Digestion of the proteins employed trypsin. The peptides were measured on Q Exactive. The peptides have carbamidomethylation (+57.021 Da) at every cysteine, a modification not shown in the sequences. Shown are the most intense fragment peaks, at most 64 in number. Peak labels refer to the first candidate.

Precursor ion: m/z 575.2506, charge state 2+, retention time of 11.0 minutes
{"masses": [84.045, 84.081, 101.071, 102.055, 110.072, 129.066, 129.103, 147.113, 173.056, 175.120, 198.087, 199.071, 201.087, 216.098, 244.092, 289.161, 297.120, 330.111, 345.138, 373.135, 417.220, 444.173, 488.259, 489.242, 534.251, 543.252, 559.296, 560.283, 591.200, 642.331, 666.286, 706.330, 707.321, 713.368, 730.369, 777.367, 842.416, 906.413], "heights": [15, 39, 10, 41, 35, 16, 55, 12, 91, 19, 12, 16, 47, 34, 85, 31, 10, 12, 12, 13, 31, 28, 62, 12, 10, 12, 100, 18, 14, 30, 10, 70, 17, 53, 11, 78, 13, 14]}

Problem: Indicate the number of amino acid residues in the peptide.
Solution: Number of residues: 11.

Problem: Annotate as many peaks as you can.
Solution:
ion	m/z
y1	175.120
y2	289.161
y3	417.220
y4	488.259
y5	559.296
y6	706.330
y7	777.367
y8	906.413
b2	173.056
b3	244.092
b4	373.135
b5	444.173
b6	591.200
y6-CH4SO	642.331
y7-CH4SO	713.368
y8-CH4SO	842.416
a3	216.098
a4	345.138
parent-CH4SO++	543.252
internal-GA	129.066
internal-AE	201.087
imm E-H2O	84.045
imm Q	101.071
imm E	102.055

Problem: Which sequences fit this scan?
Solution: DGAEAM(ox)AAQNR - very strong, 99%

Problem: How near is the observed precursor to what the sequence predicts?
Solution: Error in ppm: -1.2 (calculated m/z 575.2513).

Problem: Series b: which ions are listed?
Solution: b2, b3, b4, b5 and b6.

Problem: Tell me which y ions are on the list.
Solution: y1, y2, y3, y4, y5, y6, y7 and y8.